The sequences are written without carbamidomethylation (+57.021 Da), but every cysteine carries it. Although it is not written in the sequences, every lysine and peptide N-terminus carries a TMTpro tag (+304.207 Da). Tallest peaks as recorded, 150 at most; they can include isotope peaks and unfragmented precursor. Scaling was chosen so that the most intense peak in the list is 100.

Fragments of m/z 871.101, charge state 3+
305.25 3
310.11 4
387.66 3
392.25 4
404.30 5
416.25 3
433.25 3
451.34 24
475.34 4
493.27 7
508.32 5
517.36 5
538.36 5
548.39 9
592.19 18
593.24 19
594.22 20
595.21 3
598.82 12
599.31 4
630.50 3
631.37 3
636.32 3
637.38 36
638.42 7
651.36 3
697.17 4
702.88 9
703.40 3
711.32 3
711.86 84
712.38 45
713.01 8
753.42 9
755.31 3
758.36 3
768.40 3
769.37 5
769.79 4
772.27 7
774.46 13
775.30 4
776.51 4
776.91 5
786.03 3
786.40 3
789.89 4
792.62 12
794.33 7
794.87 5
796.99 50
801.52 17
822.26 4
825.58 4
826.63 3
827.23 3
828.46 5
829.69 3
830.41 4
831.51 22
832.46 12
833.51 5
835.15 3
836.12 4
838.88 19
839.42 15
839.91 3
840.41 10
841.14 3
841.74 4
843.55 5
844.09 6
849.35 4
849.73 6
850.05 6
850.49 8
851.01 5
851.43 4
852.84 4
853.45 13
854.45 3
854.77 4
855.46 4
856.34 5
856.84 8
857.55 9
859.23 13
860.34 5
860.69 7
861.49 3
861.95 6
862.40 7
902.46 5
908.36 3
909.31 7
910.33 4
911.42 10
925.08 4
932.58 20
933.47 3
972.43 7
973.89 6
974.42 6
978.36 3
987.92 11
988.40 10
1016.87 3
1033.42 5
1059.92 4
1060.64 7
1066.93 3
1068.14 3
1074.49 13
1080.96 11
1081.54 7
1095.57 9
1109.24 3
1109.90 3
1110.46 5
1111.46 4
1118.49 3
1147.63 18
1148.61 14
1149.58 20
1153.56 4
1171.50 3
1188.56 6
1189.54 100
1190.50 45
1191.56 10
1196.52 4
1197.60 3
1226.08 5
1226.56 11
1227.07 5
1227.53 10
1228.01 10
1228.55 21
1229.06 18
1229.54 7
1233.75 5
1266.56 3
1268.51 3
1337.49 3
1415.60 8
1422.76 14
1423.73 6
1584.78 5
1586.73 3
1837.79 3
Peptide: STPYSAYDPETYTGHWK - confident, 99%
PTMs: only the fixed ones
Formula: C108[13C]14H173N23[15N]4O36
Calculated monoisotopic mass: 2610.2888 Da
Matched intensity: 38%
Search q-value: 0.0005
Precursor neutral mass: 2610.281 Da
Peak labels:
m/z 392.25: b1
m/z 451.34: y1
m/z 475.34: b2-H2O
m/z 493.27: b2
m/z 548.39: y6++
m/z 598.82: y7++
m/z 637.38: y2
m/z 638.42: y2 iso1
m/z 702.88: y9-H2O++
m/z 711.86: y9++
m/z 753.42: b4
m/z 769.37: y10++
m/z 774.46: y3
m/z 775.30: y3 iso1
m/z 831.51: y4
m/z 832.46: y4 iso1
m/z 911.42: b6
m/z 932.58: y5
m/z 933.47: y5 iso1
m/z 987.92: b15++
m/z 1074.49: b7
m/z 1080.96: b16++
m/z 1095.57: y6
m/z 1189.54: b8
m/z 1190.50: b8 iso1
m/z 1415.60: b10
m/z 1422.76: y9
m/z 1423.73: y9 iso1
m/z 1837.79: b14

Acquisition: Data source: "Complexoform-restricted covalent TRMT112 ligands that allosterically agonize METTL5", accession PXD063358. The biological material was derived from Homo sapiens. The protein sample was treated with trypsin for digestion. The spectra were recorded with CID fragmentation. Low-resolution MS/MS; allow 0.5 m/z on fragment masses.